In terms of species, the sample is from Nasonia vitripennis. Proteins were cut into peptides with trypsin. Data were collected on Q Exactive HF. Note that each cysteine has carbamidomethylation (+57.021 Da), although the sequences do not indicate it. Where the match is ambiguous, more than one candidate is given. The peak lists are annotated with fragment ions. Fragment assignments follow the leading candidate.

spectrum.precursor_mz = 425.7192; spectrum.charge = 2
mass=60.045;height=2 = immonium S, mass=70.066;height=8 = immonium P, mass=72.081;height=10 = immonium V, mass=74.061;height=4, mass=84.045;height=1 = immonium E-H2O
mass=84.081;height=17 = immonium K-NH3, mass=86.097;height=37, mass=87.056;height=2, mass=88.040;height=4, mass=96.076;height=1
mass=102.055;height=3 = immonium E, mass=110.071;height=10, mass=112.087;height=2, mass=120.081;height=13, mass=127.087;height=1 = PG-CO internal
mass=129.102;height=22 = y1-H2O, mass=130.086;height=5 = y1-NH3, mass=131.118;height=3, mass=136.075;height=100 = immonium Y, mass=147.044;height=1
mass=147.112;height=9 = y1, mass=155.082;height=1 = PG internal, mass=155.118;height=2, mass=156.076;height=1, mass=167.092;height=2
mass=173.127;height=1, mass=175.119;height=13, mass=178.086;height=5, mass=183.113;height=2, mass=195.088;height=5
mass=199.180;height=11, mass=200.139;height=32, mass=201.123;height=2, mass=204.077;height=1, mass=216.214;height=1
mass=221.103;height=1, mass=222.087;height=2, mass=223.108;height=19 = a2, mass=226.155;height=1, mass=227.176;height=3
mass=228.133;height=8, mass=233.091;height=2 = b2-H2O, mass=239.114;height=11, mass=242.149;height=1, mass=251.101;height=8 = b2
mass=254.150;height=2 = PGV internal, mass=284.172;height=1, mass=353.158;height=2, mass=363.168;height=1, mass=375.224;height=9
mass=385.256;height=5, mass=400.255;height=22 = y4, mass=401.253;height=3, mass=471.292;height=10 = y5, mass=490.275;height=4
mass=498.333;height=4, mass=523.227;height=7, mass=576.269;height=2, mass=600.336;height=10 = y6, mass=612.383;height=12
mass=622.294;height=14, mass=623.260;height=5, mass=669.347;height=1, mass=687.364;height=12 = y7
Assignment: YSEAPGVK [very strong]
Modifications: none
Elemental formula: C38H59N9O13
Calculated monoisotopic mass: 849.4232 Da
Error: +0.7 ppm
Intensity explained: 51%
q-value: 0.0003
Protein's organism: Nasonia vitripennis
Measured neutral mass: 849.424 Da
Residues whose order the peaks leave open: P5-V7